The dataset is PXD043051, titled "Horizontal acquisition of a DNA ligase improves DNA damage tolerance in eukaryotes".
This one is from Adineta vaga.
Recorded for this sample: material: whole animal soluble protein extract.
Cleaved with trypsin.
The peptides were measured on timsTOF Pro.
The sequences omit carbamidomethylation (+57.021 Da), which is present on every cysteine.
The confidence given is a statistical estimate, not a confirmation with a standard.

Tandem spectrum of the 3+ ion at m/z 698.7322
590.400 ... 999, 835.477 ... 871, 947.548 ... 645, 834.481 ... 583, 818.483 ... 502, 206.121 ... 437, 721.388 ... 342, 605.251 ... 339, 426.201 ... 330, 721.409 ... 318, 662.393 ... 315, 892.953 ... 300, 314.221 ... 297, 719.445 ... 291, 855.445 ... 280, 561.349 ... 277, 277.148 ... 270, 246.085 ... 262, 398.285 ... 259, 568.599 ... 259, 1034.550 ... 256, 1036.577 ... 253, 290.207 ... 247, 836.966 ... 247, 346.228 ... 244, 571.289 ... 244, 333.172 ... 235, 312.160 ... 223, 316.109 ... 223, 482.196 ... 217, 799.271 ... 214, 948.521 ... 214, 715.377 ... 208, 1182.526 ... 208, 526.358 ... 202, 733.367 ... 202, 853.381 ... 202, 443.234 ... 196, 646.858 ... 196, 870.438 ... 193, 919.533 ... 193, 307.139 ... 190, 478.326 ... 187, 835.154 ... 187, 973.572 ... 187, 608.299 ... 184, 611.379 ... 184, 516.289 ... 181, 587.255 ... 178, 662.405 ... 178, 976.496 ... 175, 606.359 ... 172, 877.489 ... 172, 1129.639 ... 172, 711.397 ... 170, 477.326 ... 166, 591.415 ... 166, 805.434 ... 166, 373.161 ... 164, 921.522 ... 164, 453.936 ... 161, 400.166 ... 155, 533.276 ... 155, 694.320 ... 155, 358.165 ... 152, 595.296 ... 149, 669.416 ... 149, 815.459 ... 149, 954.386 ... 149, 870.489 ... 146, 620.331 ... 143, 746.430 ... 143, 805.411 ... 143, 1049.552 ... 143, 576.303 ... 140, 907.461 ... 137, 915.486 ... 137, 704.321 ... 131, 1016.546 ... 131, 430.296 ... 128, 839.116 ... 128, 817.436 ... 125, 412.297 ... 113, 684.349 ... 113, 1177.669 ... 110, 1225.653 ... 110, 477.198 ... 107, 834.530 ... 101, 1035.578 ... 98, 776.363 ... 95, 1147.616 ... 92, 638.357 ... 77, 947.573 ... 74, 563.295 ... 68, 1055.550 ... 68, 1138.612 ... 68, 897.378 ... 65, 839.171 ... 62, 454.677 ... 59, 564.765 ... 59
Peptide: HLLIIEDIIDTGVTMVALK - confident
Formula: C95H164N22O28S; Theoretical neutral mass: 2093.1806 Da; Precursor mass error: -2.8 ppm; Matched intensity: 24%; Cleavages seen: 11 of 18
Labelled peaks: 430.296 y4 | 561.349 y5 | 662.393 y6 | 818.483 y8 | 919.533 y9 | 1034.550 y10 | 477.326 b4 | 590.400 b5 | 719.445 b6 | 834.481 b7 | 947.548 b8 | 1016.546 y10-18 | 1129.639 y11-18 | 346.228 b3-18 | 358.165 int. IED